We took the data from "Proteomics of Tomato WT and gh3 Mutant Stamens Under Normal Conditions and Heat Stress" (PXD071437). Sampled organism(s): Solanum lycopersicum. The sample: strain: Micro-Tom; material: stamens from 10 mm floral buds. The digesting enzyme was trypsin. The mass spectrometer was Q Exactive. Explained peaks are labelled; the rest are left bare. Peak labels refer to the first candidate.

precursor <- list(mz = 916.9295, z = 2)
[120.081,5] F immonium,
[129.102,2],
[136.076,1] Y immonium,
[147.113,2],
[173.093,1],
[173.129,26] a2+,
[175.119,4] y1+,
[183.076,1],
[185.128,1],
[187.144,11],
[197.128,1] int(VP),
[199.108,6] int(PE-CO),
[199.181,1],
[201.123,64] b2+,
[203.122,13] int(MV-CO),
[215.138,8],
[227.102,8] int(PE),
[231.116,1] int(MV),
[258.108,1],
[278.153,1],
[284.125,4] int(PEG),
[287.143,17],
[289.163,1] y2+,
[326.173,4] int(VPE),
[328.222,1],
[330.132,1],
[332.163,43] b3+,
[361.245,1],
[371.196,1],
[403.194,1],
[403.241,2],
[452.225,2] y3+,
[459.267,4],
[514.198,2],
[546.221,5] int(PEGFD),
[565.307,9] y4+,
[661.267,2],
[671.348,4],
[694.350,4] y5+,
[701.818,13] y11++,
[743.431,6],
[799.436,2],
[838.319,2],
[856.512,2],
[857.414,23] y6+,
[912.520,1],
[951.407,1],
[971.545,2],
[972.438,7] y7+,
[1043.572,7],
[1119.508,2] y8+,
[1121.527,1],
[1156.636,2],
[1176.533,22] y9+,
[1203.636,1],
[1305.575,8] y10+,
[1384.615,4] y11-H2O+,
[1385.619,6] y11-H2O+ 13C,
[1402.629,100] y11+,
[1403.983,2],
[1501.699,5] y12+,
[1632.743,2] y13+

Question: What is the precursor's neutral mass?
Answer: Applying (m/z − 1.00728) × 2 yields 1831.844 Da.

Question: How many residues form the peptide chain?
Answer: 15 amino acid residues.

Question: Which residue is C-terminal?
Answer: Arginine (R)

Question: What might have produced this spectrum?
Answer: SIMVPEGFDYELYNR (very strong)
Probably co-isolated: TILSSETMDIPDGITIK (2+), giving 147.113: y1+; 215.138: b2+; 328.222: b3+; 361.245: y3+; 743.431: y7+; 856.512: y8+; 971.545: y9+; 1203.636: y11+